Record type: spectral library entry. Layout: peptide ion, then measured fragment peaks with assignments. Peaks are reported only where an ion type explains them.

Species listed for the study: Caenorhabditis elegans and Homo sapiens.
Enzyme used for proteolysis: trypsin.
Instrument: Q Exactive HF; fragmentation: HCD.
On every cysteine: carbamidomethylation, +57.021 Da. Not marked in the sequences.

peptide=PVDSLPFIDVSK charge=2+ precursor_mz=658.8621
"120.08","48" [imm. F]|"129.10","20" [y1-H2O]
"130.09","12" [y1-NH3]|"147.11","31" [y1]
"169.13","100" [a2]|"197.13","38" [b2]
"217.13","11" [internal PF-CO]|"234.15","17" [y2]
"245.13","19" [internal PF]|"312.16","36" [b3]
"333.21","10" [y3]|"358.21","8" [internal LPF]
"381.18","20" [b4-H2O]|"399.19","22" [b4]
"448.24","15" [y4]|"473.24","40" [internal PFID]
"561.33","9" [y5]|"572.31","10" [internal PFIDV]
"805.45","35" [y7]|"1120.59","10" [y10]
Match confidence: confident, 99%